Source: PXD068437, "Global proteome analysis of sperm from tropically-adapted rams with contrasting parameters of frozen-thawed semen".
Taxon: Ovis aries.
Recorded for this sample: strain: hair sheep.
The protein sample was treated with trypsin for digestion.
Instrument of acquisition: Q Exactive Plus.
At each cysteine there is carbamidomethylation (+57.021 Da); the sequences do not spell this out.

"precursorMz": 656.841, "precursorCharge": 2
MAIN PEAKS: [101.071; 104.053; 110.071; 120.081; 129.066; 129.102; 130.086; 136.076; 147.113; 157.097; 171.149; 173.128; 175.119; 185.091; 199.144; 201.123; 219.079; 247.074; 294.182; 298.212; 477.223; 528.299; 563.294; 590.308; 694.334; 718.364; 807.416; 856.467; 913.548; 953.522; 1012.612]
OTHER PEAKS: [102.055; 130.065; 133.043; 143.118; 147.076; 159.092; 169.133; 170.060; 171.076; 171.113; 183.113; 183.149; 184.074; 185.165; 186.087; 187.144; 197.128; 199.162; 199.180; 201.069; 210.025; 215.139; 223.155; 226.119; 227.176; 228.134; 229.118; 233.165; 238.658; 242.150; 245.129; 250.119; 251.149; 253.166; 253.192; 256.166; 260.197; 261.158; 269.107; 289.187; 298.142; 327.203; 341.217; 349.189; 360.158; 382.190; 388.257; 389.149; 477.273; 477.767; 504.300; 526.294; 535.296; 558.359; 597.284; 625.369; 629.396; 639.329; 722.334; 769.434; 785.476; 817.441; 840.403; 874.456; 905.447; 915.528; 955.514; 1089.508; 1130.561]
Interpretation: MDLPSLQHMIK
How sure: confident
Modifications: none | Theoretical neutral mass: 1311.6679 Da | Share of listed intensity explained: 33% | Cleavages seen: 7 of 10 | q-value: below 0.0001 | Measured neutral mass: 1311.667 Da | Order not fixed by the main ion series: M1-D2, L6-Q7, H8-M9
Peak assignments: y1 (147.11); y2 (260.20); y4 (528.30); y6 (769.43); y7 (856.47); y8 (953.52); y8^2 (477.27); b2 (247.07); b3 (360.16); y1-H2O (129.10); y1-NH3 (130.09); a2 (219.08); int. HMI (382.19); int. PSLQH (563.29); int. PSLQHM (694.33); imm Q (101.07); imm M (104.05); imm H (110.07)